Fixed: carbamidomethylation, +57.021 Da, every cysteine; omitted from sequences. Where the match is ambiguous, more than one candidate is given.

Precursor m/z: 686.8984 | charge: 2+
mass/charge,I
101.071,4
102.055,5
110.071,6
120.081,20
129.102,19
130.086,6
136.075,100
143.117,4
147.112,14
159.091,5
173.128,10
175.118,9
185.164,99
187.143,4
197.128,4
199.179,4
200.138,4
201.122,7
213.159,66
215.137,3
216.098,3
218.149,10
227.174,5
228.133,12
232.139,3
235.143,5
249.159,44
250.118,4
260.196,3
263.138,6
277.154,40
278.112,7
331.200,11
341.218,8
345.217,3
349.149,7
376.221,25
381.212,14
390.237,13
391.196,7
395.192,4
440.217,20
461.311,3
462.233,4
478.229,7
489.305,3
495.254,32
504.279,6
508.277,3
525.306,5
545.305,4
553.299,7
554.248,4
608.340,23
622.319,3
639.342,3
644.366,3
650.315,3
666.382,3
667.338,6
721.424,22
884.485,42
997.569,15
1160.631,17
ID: LVYLYLINYAK
Match confidence: very high, 99%
Alternative assignments: nothing close
PTMs: none
Chemical formula: C69H105N13O16
Precursor mass error: +1.5 ppm
Backbone bonds with an ion: 9 of 10
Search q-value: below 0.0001
From protein: Beta-adaptin appendage C-terminal subdomain domain-containing protein (PtAP1/2beta, B7S4C6)
Location: 73-83
Observed mass: 1371.782 Da
Order not shown by the fragments: L1-V2
Peaks accounted for: y1-H2O at 129.102; y1-NH3 at 130.086; immonium Y at 136.075; y1 at 147.112; a2 at 185.164; internal LI-CO at 199.179; y2-H2O at 200.138; y2-NH3 at 201.122; b2 at 213.159; y2 at 218.149; internal LI at 227.174; internal IN at 228.133; internal VY-CO at 235.143; internal YL-CO at 249.159; internal NY-CO at 250.118; internal VY at 263.138; internal YL at 277.154; internal NY at 278.112; internal LIN at 341.218; internal NYA at 349.149; b3 at 376.221; y3 at 381.212; internal LYL at 390.237; internal INY at 391.196; internal YLY at 440.217; a4 at 461.311; internal INYA at 462.233; y4-NH3 at 478.229; b4 at 489.305; y4 at 495.254; internal YLIN at 504.279; internal YLYL at 553.299; y5 at 608.340; y6 at 721.424; y7 at 884.485; y8 at 997.569; y9 at 1160.631

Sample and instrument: The sample was obtained from Phaeodactylum tricornutum. Experimental condition: material: cells. The protease used was trypsin. Data were collected on Q Exactive Plus.